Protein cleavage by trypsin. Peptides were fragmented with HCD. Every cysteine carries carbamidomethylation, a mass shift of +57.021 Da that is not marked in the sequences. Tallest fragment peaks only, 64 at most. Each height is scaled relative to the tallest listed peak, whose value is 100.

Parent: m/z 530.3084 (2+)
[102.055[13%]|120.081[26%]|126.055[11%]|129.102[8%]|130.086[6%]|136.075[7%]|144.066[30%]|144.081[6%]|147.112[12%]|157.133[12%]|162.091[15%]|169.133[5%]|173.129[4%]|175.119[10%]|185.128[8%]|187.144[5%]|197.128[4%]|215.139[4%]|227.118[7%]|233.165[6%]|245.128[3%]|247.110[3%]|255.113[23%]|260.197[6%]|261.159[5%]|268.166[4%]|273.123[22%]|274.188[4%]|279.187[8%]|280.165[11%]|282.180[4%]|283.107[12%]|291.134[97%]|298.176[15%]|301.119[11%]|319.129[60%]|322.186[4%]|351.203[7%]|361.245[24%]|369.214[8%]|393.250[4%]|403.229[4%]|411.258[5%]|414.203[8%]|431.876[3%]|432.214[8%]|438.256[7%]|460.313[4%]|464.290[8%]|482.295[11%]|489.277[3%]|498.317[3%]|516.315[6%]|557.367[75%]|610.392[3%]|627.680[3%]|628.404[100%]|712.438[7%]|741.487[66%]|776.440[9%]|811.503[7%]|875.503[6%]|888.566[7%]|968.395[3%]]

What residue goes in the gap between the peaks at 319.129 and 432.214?
The spacing comes out at 113.085. That corresponds to leucine or isoleucine (L/I), residue mass 113.084.

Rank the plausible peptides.
[Acetyl]-EFIAPVTLK, 0.99

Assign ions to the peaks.
628.40: y6; 291.13: a2; 557.37: y5; 741.49: y7; 319.13: b2; 144.07: a1; 120.08: Imm-F; 361.25: y3; 298.18: int PVT; 102.06: Imm-E; 157.13: int IA-CO; 147.11: y1; 280.17: int PVT-H2O; 301.12: b2-H2O; 369.21: int APVT; 185.13: int IA; 432.21: b3; 414.20: b3-H2O; 279.19: y5^2; 129.10: y1-H2O; 233.17: int FI-CO; 130.09: y1-NH3; 260.20: y2; 169.13: int PV-CO; 261.16: int FI; 187.14: int TL-CO; 411.26: int PVTL; 197.13: int PV; 460.31: y4; 282.18: int IAP; 215.14: int TL; 268.17: int APV; 610.39: y6-H2O

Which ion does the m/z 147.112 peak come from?
m/z 147.112 is due to y1, that is, the last residue (K), charge 1+.

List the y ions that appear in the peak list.
y1, y2, y3, y4, y5, y6 and y7.

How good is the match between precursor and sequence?
The calculated m/z equals 530.3079; accordingly, the error equals +1.0 ppm.